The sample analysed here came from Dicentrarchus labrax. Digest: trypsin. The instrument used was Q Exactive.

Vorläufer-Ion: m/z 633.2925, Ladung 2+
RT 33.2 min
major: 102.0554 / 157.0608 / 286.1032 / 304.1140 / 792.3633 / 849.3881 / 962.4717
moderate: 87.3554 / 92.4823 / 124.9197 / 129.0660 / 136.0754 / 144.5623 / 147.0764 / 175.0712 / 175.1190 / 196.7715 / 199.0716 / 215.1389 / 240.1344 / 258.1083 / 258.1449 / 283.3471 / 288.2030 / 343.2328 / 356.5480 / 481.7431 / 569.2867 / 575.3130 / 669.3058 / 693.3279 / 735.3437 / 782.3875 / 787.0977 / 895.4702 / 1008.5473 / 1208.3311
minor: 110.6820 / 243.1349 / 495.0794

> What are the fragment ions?
849.3881 -> y8; 286.1032 -> b3-18; 157.0608 -> b2-18; 102.0554 -> E immonium; 792.3633 -> y7; 962.4717 -> y9; 304.1140 -> b3; 575.3130 -> y5; 175.0712 -> b2; 288.2030 -> y2; 175.1190 -> y1; 735.3437 -> y6; 215.1389 -> internal-EL-28; 147.0764 -> a2; 481.7431 -> y9^2; 243.1349 -> internal-EL

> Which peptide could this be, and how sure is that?
SSELGGC(+57.02)SAEIR, 99%